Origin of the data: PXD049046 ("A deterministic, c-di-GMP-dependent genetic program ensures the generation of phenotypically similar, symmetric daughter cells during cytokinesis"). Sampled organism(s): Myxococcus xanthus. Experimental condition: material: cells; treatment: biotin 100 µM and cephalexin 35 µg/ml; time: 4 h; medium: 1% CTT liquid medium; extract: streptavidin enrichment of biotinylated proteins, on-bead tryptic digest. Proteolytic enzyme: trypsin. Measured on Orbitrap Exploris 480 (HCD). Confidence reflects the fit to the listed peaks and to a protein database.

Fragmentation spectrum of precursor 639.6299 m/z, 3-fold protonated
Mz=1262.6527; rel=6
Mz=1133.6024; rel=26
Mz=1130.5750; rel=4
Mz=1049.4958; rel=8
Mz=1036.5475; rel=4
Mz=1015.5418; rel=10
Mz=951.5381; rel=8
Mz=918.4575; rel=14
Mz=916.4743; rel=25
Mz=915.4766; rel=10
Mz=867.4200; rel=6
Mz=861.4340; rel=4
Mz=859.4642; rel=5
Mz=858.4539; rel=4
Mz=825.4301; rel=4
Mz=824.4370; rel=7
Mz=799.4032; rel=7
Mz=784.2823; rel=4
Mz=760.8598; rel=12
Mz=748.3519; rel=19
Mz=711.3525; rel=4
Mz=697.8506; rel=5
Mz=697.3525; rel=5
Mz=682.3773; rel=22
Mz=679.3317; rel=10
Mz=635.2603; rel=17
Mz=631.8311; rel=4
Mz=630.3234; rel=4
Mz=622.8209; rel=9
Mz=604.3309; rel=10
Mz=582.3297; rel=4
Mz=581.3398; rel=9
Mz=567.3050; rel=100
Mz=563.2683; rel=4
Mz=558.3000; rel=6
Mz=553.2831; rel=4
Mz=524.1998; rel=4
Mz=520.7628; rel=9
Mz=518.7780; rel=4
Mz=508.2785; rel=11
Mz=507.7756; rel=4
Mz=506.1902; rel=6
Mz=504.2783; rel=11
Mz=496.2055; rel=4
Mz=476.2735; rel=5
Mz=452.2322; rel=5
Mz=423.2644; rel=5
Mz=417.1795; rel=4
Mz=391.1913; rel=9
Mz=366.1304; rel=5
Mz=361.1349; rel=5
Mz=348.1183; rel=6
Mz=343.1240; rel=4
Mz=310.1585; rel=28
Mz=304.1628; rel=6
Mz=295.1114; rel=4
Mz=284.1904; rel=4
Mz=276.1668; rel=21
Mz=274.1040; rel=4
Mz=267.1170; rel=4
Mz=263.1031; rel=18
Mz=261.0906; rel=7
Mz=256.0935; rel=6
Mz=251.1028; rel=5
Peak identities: 423.2644 y(3) +LYK; 581.3398 y(5) +SA; 682.3773 y(6) +T; 1036.5475 y(7) +K[Biotin]; 518.7780 y(7)(2+); 1133.6024 y(8) +P; 567.3050 y(8)(2+); 1262.6527 y(9) +E; 631.8311 y(9)(2+); 697.3525 y(10)(2+) +M; 274.1040 b(3) +ASD; 361.1349 b(4) +S; 524.1998 b(5) +Y; 784.2823 b(7) +ME; 558.3000 y(8)-H2O(2+); 622.8209 y(9)-H2O(2+); 256.0935 b(3)-H2O; 343.1240 b(4)-H2O; 506.1902 b(5)-H2O; 496.2055 a(5); 348.1183 internal DSY-H2O; 366.1304 internal DSY; 553.2831 internal PK[Biotin]T; 711.3525 internal PK[Biotin]TSA; 824.4370 internal PK[Biotin]TSAL; 697.8506 y(10)(2+) isotope
Top candidate: ASDSYMEPK[Biotin]TSALYK, probability 90%
Elemental formula: C84H129N19O28S2 | Mass error: -0.9 ppm | Explained intensity: 44% | Bond coverage: 9 of 14 | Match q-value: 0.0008 | Stretches of unproven order: A1-D3, S11-A12, L13-K15